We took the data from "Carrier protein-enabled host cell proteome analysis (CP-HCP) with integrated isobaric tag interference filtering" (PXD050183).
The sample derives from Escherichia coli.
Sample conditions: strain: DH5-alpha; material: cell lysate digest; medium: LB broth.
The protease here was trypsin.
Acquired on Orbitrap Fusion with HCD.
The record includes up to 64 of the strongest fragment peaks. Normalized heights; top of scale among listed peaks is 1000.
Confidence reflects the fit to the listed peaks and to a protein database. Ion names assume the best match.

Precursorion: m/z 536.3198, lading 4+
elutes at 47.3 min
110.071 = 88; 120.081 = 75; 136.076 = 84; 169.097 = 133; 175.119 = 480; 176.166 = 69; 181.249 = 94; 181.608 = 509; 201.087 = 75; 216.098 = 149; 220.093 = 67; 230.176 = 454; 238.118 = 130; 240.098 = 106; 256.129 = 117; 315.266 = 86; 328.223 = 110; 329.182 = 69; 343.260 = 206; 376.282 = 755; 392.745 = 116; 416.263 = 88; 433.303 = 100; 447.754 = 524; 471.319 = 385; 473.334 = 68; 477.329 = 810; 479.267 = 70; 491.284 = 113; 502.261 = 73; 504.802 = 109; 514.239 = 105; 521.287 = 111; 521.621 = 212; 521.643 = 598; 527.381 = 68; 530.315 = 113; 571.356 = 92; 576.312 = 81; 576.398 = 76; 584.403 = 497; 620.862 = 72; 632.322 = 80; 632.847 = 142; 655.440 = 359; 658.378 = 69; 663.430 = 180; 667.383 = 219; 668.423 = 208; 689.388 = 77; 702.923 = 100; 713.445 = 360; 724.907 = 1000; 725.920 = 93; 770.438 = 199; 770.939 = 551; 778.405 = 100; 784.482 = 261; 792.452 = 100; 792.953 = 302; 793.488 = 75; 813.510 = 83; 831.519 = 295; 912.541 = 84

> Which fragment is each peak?
376.282: y1
477.329: y2
576.398: y3
663.430: y4
831.519: y6
416.263: y6++
343.260: b1
471.319: b2
584.403: b3
655.440: b4
784.482: b5
912.541: b6
813.510: y6-H2O
770.939: y13-H2O++
315.266: a1

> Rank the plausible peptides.
* [TMT6plex]-IQIAEQSQLAPASVTK[TMT6plex]: 99%